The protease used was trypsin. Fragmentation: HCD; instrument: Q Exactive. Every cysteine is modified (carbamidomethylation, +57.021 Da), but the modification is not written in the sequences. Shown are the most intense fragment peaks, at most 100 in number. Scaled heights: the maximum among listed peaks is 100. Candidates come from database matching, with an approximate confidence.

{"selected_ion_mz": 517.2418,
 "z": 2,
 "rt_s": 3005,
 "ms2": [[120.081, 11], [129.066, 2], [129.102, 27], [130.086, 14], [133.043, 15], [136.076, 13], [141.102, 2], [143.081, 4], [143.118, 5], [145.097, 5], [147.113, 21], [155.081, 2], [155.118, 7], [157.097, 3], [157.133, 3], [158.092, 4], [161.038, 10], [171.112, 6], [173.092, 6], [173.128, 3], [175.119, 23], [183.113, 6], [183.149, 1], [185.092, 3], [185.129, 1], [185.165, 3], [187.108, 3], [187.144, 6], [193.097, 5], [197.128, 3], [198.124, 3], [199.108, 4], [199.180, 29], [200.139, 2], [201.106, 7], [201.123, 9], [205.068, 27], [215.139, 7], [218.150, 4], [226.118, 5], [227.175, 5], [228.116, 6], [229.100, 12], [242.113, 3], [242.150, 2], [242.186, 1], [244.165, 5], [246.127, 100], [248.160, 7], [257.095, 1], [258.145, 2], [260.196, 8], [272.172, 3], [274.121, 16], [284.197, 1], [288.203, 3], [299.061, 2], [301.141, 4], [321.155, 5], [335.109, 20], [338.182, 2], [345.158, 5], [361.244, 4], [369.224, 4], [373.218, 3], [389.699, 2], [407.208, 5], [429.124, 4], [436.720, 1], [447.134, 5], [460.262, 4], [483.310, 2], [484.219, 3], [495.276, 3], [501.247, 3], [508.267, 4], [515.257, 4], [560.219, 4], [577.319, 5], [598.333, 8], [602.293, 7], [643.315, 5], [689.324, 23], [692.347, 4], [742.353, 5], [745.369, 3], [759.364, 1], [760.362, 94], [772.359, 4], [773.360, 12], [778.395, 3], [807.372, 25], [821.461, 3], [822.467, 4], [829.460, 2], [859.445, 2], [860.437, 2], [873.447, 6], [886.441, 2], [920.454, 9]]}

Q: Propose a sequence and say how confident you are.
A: CIASTYYR
Posterior probability: 0.99

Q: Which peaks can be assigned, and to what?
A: 175.12 [y_1] | 338.18 [y_2] | 501.25 [y_3] | 602.29 [y_4] | 689.32 [y_5] | 760.36 [y_6] | 873.45 [y_7] | 274.12 [b_2] | 345.16 [b_3] | 158.09 [y_1-NH3] | 321.16 [y_2-NH3] | 484.22 [y_3-NH3] | 742.35 [y_6-H2O] | 133.04 [a_1] | 246.13 [a_2] | 157.13 [internal IA-CO] | 185.13 [internal IA] | 136.08 [immonium Y]